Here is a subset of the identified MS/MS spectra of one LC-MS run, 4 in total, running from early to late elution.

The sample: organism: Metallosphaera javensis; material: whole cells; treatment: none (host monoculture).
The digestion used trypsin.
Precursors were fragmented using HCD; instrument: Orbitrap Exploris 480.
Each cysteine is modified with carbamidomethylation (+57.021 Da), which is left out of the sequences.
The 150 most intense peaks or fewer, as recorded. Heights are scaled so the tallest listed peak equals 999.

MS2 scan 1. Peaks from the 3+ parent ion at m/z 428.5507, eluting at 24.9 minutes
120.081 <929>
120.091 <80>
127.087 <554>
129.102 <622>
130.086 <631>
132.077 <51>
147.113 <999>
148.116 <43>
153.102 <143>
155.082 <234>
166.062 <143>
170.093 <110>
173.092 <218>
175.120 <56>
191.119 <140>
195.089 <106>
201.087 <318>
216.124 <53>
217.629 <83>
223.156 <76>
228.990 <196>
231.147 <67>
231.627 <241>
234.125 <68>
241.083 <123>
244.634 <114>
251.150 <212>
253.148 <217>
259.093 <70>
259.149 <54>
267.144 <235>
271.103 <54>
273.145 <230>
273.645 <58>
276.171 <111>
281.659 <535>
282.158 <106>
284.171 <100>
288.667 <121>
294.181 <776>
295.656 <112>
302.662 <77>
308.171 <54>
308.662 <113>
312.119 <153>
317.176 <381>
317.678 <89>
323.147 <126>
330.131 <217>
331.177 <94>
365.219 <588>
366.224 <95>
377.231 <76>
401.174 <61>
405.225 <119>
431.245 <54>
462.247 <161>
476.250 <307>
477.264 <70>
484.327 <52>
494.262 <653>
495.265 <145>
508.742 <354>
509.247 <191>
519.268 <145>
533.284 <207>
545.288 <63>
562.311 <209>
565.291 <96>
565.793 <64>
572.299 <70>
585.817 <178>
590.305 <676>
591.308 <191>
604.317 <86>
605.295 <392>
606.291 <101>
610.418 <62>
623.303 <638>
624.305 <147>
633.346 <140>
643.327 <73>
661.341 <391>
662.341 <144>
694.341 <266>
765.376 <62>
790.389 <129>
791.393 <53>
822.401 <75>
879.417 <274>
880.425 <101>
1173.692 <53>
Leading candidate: GPLHGGAAEEAFK (confident)
What each peak is: 147.113 [y1]; 120.081 [imm(F)]; 294.181 [y2]; 590.305 [b7]; 494.262 [y4]; 623.303 [y5]; 130.086 [y1-NH3]; 129.102 [y1-H2O]; 365.219 [y3]; 127.087 [a2]; 605.295 [y5-H2O]; 661.341 [b8]; 508.742 [y10^2]; 201.087 [internal AE]; 476.250 [y4-H2O]; 879.417 [y9]; 694.341 [y6]; 231.627 [b5^2]; 155.082 [b2]; 173.092 [internal AE-CO]; 330.131 [internal AEE]; 251.150 [internal LH]; 562.311 [a7]; 533.284 [internal PLHGGA]; 509.247 [y10^2+i]; 591.308 [b7+i]; 462.247 [b5]; 312.119 [internal AEE-H2O]; 624.305 [y5+i]; 495.265 [y4+i]; 519.268 [b6]; 662.341 [b8+i]; 633.346 [a8]; 790.389 [b9]; 323.147 [internal HGGA]; 241.083 [internal EE-H2O]; 405.225 [b4]; 295.656 [b7^2]; 276.171 [y2-H2O]; 195.089 [internal HG]; 880.425 [y9+i]; 565.291 [y11^2]; 366.224 [y3+i]; 331.177 [b8^2]; 377.231 [a4]; 223.156 [internal LH-CO]; 822.401 [y8]; 643.327 [b8-H2O]; 259.093 [internal EE]; 572.299 [b7-H2O]; 565.793 [y11^2+i]; 765.376 [y7]; 308.171 [internal LHG]; 791.393 [b9+i]; 148.116 [y1+i]

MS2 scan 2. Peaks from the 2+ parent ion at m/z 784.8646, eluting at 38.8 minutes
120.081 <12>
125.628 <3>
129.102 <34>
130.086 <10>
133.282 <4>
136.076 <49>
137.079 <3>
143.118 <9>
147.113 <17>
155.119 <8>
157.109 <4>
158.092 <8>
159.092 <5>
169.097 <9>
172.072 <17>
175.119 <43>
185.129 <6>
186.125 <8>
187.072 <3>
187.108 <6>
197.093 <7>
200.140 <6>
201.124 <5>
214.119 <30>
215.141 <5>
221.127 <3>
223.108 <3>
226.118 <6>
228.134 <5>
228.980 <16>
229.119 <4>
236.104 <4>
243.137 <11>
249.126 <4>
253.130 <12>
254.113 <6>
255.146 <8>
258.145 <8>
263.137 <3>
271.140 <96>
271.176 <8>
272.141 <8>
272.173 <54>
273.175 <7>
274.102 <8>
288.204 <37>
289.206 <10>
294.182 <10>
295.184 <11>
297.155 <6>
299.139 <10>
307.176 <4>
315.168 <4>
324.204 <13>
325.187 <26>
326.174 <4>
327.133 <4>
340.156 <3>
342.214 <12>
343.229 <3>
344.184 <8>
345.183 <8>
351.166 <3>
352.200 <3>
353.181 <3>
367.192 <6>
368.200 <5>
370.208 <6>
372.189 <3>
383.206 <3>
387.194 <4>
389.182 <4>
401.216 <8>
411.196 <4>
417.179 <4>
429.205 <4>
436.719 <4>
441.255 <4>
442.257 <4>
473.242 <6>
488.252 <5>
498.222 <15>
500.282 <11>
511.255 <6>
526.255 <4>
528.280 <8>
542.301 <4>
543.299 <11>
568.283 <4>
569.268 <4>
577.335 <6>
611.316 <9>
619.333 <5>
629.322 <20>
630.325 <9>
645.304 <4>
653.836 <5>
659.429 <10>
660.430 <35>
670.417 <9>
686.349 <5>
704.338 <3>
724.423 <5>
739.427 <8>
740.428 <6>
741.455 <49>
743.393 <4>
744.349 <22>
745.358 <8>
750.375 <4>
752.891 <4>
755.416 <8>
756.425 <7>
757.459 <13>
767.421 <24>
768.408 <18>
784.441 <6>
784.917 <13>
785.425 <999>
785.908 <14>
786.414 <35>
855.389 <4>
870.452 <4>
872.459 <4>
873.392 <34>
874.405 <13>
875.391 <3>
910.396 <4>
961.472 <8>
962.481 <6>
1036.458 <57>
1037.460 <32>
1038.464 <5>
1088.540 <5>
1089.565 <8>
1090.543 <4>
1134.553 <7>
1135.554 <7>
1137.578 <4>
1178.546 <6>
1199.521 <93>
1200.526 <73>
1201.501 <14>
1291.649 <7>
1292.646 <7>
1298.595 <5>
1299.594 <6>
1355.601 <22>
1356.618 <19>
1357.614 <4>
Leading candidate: VNGVYYEDEVEPR (confident)
What each peak is: 271.140 [b3]; 1199.521 [y9]; 1200.526 [y9+i]; 1036.458 [y8]; 272.173 [y2]; 136.076 [imm(Y)]; 175.119 [y1]; 873.392 [y7]; 1037.460 [y8+i]; 214.119 [b2]; 1355.601 [y11]; 744.349 [y6]; 629.322 [y5]; 172.072 [internal NG]; 253.130 [b3-H2O]; 342.214 [a4]; 500.282 [y4]; 299.139 [internal YY-CO]; 611.316 [y5-H2O]; 630.325 [y5+i]; 255.146 [y2-NH3]; 186.125 [a2]; 158.092 [y1-NH3]; 272.141 [b3+i]; 745.358 [y6+i]; 401.216 [y3]; 273.175 [y2+i]; 197.093 [b2-NH3]; 370.208 [b4]; 254.113 [b3-NH3]; 1299.594 [y10+i]; 1298.595 [y10]; 201.124 [internal EV-CO]; 1038.464 [y8+2i]; 327.133 [internal YY]; 855.389 [y7-H2O]; 229.119 [internal EV]; 326.174 [internal VEP]; 157.109 [y1-H2O]; 352.200 [b4-H2O]; 383.206 [y3-H2O]; 353.181 [b4-NH3]; 137.079 [imm(Y)+i]; 263.137 [internal VY]

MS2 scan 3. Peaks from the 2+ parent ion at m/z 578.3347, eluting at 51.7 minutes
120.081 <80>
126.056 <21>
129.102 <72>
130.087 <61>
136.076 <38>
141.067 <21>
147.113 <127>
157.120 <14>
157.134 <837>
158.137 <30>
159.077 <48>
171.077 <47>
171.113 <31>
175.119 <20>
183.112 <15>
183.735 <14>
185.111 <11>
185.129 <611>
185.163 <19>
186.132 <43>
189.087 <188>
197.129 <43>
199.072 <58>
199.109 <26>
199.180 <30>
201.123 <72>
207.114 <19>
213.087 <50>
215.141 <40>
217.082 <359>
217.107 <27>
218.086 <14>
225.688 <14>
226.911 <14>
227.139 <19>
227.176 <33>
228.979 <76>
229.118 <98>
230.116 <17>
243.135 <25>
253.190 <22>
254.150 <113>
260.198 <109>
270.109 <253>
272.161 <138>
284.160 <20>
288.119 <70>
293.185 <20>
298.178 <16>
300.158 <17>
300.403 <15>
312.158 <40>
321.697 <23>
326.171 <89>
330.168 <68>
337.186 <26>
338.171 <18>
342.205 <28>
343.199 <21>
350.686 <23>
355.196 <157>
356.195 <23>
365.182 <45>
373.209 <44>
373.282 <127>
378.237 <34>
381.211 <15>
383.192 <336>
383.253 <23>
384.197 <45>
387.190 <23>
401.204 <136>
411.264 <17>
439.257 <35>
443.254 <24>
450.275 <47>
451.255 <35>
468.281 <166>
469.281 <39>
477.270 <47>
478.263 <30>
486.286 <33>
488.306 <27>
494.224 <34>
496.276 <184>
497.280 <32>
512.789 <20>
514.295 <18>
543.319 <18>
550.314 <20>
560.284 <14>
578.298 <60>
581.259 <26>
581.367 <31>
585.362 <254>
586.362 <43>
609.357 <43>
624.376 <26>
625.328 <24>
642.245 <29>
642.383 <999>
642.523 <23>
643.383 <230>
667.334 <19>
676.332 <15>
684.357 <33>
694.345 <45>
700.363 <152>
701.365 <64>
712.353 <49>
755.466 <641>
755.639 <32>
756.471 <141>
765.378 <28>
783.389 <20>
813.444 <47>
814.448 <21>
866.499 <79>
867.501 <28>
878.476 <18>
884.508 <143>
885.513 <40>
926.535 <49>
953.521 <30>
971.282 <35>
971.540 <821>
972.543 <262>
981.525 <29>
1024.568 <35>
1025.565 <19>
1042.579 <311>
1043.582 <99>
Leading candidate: LASEIGPDLLK (confident)
What each peak is: 642.383 [y6]; 157.134 [a2]; 971.540 [y9]; 755.466 [y7]; 185.129 [b2]; 217.082 [internal SE]; 383.192 [b4-H2O]; 1042.579 [y10]; 972.543 [y9+i]; 585.362 [y5]; 270.109 [internal GPD]; 643.383 [y6+i]; 189.087 [internal SE-CO]; 496.276 [b5-H2O]; 884.508 [y8]; 756.471 [y7+i]; 272.161 [b3]; 401.204 [b4]; 373.282 [y3]; 147.113 [y1]; 254.150 [b3-H2O]; 260.198 [y2]; 1043.582 [y10+i]; 229.118 [internal DL]; 326.171 [internal PDL]; 866.499 [y8-H2O]; 129.102 [y1-H2O]; 201.123 [internal DL-CO]; 288.119 [internal ASE]; 330.168 [internal SEI]; 130.087 [y1-NH3]; 199.072 [internal SE-H2O]; 213.087 [internal PD]; 159.077 [internal AS]; 477.270 [y9-H2O^2]; 384.197 [b4-H2O+i]; 373.209 [a4]; 186.132 [b2+i]; 586.362 [y5+i]; 885.513 [y8+i]; 312.158 [internal SEI-H2O]; 215.141 [internal EI-CO]; 439.257 [internal PDLL]; 1024.568 [y10-H2O]; 378.237 [y7^2]; 227.176 [internal LL]; 497.280 [b5-H2O+i]; 171.113 [internal IG]; 199.180 [internal LL-CO]; 158.137 [a2+i]; 765.378 [b8-H2O]; 342.205 [internal DLL]; 867.501 [y8-H2O+i]; 488.306 [y4]; 624.376 [y6-H2O]; 243.135 [internal EI]; 387.190 [internal SEIG]; 321.697 [y6^2]; 141.067 [internal AS-H2O]; 783.389 [b8]; 512.789 [y10-H2O^2]; 293.185 [y5^2]; 1025.565 [y10-H2O+i]; 300.158 [internal EIG]; 218.086 [internal SE+i]

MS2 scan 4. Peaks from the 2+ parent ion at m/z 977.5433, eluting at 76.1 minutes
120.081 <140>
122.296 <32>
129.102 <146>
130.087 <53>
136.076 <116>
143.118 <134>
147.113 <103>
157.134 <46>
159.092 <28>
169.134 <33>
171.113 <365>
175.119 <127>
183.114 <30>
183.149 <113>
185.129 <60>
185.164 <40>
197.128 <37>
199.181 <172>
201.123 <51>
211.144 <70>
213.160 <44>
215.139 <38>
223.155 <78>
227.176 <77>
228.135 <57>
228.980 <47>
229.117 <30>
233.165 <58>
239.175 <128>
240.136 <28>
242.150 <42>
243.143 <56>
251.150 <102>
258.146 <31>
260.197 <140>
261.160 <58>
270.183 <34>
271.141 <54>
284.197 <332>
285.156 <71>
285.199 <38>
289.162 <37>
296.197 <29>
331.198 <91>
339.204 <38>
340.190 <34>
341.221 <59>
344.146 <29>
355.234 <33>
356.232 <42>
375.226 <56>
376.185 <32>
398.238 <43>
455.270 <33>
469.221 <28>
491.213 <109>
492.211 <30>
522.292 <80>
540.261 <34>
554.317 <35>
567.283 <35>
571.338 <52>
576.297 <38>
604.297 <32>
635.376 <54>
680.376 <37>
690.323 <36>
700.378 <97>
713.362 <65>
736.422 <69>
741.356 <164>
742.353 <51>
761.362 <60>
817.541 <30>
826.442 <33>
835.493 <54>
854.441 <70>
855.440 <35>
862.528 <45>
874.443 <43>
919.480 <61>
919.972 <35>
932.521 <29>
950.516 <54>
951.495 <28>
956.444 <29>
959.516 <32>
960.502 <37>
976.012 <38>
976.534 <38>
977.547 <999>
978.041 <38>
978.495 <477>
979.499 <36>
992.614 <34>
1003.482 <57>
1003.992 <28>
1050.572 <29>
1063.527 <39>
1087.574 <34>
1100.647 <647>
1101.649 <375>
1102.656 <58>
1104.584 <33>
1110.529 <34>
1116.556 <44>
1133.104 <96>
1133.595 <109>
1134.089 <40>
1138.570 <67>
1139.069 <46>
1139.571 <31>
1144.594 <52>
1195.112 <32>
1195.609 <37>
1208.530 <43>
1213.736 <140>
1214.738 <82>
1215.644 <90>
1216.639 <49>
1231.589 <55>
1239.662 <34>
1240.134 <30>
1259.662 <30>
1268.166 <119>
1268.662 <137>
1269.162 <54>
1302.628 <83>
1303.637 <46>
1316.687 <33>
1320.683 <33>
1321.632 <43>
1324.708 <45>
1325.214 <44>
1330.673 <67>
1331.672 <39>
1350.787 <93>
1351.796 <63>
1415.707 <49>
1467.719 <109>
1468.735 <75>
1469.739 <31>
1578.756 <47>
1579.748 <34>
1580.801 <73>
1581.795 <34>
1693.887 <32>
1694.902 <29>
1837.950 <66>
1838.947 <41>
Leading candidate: FIDDIHLPGELFLGVIR (fairly confident)
What each peak is: 977.547 [parent^2]; 1100.647 [y10]; 1101.649 [y10+i]; 741.356 [b6]; 120.081 [imm(F)]; 1213.736 [y11]; 175.119 [y1]; 491.213 [b4]; 1350.787 [y12]; 1214.738 [y11+i]; 854.441 [b7]; 713.362 [a6]; 1351.796 [y12+i]; 261.160 [b2]; 1102.656 [y10+2i]; 233.165 [a2]; 742.353 [b6+i]; 978.041 [parent^2+i]; 855.440 [b7+i]; 270.183 [internal LGV]; 826.442 [a7]; 376.185 [b3]; 604.297 [b5]; 344.146 [internal IDD]; 951.495 [b8]